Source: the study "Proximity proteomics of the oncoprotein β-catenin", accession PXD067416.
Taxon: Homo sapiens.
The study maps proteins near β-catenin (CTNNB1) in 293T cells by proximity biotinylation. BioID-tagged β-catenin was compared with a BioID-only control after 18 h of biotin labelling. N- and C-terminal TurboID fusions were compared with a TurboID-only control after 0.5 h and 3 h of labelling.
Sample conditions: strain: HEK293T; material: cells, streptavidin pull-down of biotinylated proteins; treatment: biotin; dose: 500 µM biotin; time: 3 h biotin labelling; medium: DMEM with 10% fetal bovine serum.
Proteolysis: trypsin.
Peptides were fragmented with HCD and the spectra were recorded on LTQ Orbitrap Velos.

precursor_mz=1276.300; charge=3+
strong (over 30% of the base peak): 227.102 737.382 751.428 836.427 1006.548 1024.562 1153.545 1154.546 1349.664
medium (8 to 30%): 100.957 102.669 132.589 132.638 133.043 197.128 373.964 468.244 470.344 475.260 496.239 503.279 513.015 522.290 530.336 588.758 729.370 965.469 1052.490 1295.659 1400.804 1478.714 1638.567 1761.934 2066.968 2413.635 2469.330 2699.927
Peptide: SSVKTPEPVVPTAPELQPSTSTDQ[Deamidated]PVTSEPTYQATR
Match confidence: 40%
Also possible: SSVKTPEPVVPTAPELQPSTSTDQPVTSEPTYQATR as its M+1 isotope 35%; SSVKTPEPVVPTAPELQ[Deamidated]PSTSTDQPVTSEPTYQATR 15%
From protein: Mediator of DNA damage checkpoint protein 1 (MDC1, Q14676)
Location: 1235-1270
Taxon: Homo sapiens
Observed mass: 3825.878 Da
Peak annotations (top candidate): internal PV 197.128, internal PE 227.102, internal PELQ 468.244, y4 475.260, internal PTAPE 496.239, b5 503.279, internal PEPVV 522.290, b7 729.370, y7 836.427, y8 965.469, b10-H2O 1006.548, b10 1024.562, y9 1052.490, y10 1153.545, y21 2+ 1154.546, y12 1349.664, y13 1478.714, y19 2066.968